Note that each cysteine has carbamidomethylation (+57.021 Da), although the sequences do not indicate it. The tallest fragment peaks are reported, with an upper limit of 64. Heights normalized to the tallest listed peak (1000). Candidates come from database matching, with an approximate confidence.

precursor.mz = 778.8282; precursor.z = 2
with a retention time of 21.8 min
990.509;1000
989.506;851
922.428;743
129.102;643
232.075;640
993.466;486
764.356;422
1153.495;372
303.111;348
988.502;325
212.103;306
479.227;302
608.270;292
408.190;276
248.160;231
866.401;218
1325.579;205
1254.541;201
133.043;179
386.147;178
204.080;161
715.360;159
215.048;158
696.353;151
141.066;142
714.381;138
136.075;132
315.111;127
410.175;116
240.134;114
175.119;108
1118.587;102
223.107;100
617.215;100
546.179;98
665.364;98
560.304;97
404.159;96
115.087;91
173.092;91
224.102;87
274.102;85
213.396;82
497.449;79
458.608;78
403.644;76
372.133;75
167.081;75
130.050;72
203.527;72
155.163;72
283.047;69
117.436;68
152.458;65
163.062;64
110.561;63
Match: ACATCAGTGVEACTK
Assignment confidence: very high
Next best: none
Formula: C59H101N19O24S3
Theoretical neutral mass: 1555.6429 Da
Mass error: -0.7 ppm
Intensity explained: 51%
Bond coverage: 10 of 14
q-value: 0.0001
Observed mass: 1555.642 Da
Residues the ladder does not order: A1-C2, G7-T8, G9-V10, T14-K15
Peaks accounted for: 248.16 [y2]; 408.19 [y3]; 479.23 [y4]; 608.27 [y5]; 764.36 [y7]; 922.43 [y9]; 993.47 [y10]; 1153.50 [y11]; 1254.54 [y12]; 1325.58 [y13]; 232.08 [b2]; 303.11 [b3]; 404.16 [b4]; 129.10 [y1-H2O]; 386.15 [b4-H2O]; 546.18 [b5-H2O]; 617.22 [b6-H2O]; 204.08 [a2]; 173.09 [int AT]; 133.04 [imm C(cam)]

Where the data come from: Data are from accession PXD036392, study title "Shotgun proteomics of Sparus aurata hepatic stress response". The sample is from Sparus aurata. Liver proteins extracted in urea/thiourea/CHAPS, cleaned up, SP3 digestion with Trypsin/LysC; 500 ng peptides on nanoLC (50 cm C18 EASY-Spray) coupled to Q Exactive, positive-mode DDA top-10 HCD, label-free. Recorded for this sample: material: liver; trial: net handling; time: 45 days. The peptides result from digestion with trypsin. Which instrument? Q Exactive.